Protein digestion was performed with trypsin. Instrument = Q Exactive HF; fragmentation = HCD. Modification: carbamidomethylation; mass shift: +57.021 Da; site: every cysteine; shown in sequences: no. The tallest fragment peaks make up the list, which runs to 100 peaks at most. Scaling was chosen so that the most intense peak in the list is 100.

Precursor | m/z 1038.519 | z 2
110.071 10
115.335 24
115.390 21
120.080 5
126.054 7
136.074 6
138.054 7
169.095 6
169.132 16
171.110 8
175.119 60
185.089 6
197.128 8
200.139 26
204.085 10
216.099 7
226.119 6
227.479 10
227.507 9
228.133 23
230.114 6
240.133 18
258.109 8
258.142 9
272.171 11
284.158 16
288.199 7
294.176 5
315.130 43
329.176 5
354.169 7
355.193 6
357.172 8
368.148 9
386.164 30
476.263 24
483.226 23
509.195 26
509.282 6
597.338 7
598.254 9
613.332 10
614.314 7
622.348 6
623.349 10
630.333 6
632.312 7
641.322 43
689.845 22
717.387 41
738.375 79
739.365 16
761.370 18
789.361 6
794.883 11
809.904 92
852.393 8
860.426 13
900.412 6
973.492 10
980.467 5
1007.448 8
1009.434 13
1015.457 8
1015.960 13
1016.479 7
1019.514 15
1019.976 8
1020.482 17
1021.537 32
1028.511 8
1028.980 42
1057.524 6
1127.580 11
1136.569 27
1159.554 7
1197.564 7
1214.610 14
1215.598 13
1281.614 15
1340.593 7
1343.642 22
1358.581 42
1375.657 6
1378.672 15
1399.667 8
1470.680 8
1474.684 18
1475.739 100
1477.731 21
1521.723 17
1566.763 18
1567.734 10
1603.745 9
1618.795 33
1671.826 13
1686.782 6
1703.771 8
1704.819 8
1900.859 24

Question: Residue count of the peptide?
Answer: 18 amino acid residues.

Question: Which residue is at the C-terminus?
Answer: Residue: arginine (R).

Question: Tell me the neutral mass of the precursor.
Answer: The calculation (m/z − 1.00728) × 2 returns 2075.023 Da.

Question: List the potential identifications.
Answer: NLETPPCKN[+0.9840]GFLLDGFPR
Certainty: 0.99

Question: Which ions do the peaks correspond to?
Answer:
ion	m/z
imm(F)	120.080
y1	175.119
a2	200.139
b2	228.133
y2	272.171
a3	329.176
b3	357.172
y4	476.263
y13(2+)	761.370
y14(2+)	809.904
y15(2+)	860.426
y9	1021.537
y10	1136.569
y13	1521.723
y14	1618.795

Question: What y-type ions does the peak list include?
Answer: y1, y2, y4, y9, y10, y13, y14 and y15.